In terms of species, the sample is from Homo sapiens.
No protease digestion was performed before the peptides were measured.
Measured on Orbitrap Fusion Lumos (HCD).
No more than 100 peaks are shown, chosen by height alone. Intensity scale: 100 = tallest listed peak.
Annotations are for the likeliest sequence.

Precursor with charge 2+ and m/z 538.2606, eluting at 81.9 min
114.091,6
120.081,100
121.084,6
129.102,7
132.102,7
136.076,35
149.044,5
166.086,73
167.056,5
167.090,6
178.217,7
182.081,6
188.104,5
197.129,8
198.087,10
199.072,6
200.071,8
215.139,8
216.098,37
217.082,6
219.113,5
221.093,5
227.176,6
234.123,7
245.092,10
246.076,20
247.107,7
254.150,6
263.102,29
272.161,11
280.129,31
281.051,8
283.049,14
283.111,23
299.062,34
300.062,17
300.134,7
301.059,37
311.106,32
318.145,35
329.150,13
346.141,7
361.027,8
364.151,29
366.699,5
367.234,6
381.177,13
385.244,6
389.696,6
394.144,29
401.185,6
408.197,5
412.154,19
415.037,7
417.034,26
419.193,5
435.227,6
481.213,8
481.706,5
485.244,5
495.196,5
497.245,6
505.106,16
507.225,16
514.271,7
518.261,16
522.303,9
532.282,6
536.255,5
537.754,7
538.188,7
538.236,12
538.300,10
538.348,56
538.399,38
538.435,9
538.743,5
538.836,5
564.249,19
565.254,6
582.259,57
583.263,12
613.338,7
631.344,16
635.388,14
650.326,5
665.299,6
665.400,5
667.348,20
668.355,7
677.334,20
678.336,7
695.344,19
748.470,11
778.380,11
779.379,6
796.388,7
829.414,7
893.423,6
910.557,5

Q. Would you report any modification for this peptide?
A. Yes, the following: oxidation on M1.

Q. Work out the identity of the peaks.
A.
m/z 120.081: F immonium
m/z 166.086: y1
m/z 582.259: b5
m/z 216.098: int. TN
m/z 136.076: Y immonium
m/z 311.106: b2
m/z 280.129: y2
m/z 394.144: b3-18
m/z 263.102: y2-17
m/z 364.151: y3-17
m/z 283.111: a2
m/z 667.348: a6
m/z 677.334: b6-18
m/z 564.249: b5-18
m/z 412.154: b3
m/z 695.344: b6
m/z 631.344: b6-64
m/z 507.225: b4-18
m/z 518.261: b5-64
m/z 381.177: y3
m/z 583.263: b5 iso1
m/z 272.161: int. TLG
m/z 778.380: b7-18
m/z 198.087: int. TN-18
m/z 197.129: int. TL-18
m/z 215.139: int. TL
m/z 796.388: b7
m/z 668.355: a6 iso1
m/z 247.107: b2-64
m/z 678.336: b6-18 iso1
m/z 167.090: y1 iso1
m/z 565.254: b5-18 iso1
m/z 385.244: int. TLGI
m/z 121.084: F immonium iso1
m/z 435.227: int. YTLG
m/z 779.379: b7-18 iso1
m/z 254.150: int. TLG-18
m/z 188.104: int. TN-28

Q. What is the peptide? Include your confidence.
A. M[Oxidation]YTLGITNF
Est. probability: 0.99

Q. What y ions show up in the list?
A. y1, y2 and y3.

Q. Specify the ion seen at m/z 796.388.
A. The peak at m/z 796.388 is b7: the first 7 residues (MYTLGIT), charge 1+.